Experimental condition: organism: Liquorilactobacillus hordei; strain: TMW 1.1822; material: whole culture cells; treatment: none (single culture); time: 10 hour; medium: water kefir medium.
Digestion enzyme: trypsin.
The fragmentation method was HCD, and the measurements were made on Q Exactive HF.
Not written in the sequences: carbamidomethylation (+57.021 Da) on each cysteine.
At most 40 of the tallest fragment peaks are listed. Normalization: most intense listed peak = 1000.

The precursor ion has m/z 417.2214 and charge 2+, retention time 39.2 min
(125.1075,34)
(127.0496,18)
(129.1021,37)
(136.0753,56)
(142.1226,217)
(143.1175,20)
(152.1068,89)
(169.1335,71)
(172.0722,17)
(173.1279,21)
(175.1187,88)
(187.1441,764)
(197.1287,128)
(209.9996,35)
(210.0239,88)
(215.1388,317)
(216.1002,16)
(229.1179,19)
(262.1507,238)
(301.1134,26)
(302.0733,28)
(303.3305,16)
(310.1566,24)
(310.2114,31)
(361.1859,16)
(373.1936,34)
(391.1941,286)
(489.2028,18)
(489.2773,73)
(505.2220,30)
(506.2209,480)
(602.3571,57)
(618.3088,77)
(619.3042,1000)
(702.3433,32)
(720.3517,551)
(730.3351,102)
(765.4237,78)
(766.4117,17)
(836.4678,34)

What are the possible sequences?
LTLDESR (very high, 99%)

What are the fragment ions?
175.1187 (y1) | 187.1441 (a2) | 197.1287 (b2-H2O) | 215.1388 (b2) | 229.1179 (LD internal) | 262.1507 (y2) | 310.1566 (y5 2+) | 310.2114 (b3-H2O) | 391.1941 (y3) | 506.2209 (y4) | 619.3042 (y5) | 702.3433 (y6-H2O) | 720.3517 (y6)

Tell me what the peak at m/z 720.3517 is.
m/z 720.3517 is assigned as y6, that is, the last 6 residues (TLDESR), charge 1+.

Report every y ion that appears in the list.
y1, y2, y3, y4, y5 and y6.

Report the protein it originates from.
Gamma-glutamyl phosphate reductase (proA, A0A3S6QM17, Liquorilactobacillus hordei), residues 67 to 73.

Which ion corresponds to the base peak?
The ion y5 accounts for m/z 619.3042: the last 5 residues (LDESR), charge 1+.